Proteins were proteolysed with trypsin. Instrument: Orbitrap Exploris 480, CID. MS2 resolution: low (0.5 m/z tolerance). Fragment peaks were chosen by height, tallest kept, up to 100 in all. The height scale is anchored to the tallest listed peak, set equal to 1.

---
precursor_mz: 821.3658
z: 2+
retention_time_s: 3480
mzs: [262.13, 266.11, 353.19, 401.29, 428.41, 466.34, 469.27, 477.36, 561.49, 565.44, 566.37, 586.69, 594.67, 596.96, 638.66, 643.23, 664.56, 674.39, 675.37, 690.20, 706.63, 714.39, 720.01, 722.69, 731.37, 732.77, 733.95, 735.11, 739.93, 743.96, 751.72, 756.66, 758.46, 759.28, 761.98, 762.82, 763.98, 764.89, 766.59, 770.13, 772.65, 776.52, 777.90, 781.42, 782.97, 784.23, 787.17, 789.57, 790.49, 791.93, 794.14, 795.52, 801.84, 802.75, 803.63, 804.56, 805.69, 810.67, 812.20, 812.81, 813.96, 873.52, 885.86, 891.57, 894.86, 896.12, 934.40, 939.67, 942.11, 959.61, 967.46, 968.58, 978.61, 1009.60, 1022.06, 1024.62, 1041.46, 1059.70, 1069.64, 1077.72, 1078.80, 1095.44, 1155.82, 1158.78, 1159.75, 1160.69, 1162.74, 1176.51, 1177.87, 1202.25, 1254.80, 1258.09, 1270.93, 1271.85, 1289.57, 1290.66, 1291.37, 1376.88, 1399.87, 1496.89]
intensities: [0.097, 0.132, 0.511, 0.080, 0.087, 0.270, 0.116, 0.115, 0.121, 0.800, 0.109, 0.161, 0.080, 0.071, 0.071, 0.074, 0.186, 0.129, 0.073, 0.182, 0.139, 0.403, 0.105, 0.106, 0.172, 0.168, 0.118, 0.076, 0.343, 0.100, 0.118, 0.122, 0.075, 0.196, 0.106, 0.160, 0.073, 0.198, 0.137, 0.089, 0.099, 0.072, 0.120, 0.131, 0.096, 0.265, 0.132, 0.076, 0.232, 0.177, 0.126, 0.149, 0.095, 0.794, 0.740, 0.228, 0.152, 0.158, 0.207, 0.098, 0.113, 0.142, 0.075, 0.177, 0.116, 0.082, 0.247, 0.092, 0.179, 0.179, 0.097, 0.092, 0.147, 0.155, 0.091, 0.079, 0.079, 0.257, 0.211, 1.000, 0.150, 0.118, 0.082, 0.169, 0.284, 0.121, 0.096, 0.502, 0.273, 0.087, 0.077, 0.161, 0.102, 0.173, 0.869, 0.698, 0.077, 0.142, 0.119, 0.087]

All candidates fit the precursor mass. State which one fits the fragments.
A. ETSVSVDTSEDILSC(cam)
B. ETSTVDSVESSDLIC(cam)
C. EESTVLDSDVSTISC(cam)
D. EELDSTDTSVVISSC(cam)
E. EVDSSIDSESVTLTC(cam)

Candidate D. Number of matched b and y ions: 2 for A, 2 for B, 4 for C, 17 for D and 1 for E.

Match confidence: secure
Annotation: y_2 at 266.11, y_3 at 353.19, y_4 at 466.34, b_4-H2O at 469.27, y_5 at 565.44, y_5 isotope at 566.37, y_6 at 664.56, b_7 at 790.49, prec-H2O²⁺ at 812.81, b_8-H2O at 873.52, b_8 at 891.57, y_9 at 967.46, b_9 at 978.61, b_10 at 1077.72, b_10 isotope at 1078.80, y_11 at 1155.82, b_11 at 1176.51, b_12 at 1289.57, b_12 isotope at 1290.66, b_13 at 1376.88